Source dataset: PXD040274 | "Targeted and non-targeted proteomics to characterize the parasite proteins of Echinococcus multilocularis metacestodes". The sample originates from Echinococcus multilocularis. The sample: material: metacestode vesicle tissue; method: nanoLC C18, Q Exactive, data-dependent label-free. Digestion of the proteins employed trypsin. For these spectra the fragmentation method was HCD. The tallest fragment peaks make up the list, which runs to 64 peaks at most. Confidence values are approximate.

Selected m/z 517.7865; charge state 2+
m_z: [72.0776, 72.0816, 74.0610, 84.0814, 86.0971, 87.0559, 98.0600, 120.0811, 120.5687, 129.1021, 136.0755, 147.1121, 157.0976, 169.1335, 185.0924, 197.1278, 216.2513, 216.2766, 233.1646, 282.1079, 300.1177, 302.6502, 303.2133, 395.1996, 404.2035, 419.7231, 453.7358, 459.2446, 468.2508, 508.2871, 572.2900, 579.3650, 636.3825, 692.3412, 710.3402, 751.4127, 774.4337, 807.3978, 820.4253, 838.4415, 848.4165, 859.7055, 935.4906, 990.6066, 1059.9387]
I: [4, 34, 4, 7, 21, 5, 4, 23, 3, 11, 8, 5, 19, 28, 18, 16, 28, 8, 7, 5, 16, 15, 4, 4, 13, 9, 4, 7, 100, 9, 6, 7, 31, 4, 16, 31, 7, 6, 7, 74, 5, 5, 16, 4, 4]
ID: VPSDGYLRK (firm)
PTMs: none; Chemical formula: C46H75N13O14; Explained intensity: 71%; Backbone bonds with an ion: 7 of 8; Protein match: Ornithine aminotransferase (EmuJ_001032200, U6I0U1); Position in protein: 212-220; Organism: Echinococcus multilocularis; Measured neutral mass: 1033.558 Da; Residues the ladder does not order: Y6-L7
Fragment assignments:
  147.1121 y1
  303.2133 y2
  579.3650 y4
  636.3825 y5
  751.4127 y6
  838.4415 y7
  419.7231 y7^2
  935.4906 y8
  468.2508 y8^2
  197.1278 b2
  129.1021 y1-H2O
  820.4253 y7-H2O
  459.2446 y8-H2O^2
  169.1335 a2
  157.0976 internal PS-CO
  185.0924 internal PS
  282.1079 internal PSD-H2O
  300.1177 internal PSD
  72.0816 immonium V
  84.0814 immonium K-NH3
  86.0971 immonium L/I
  136.0755 immonium Y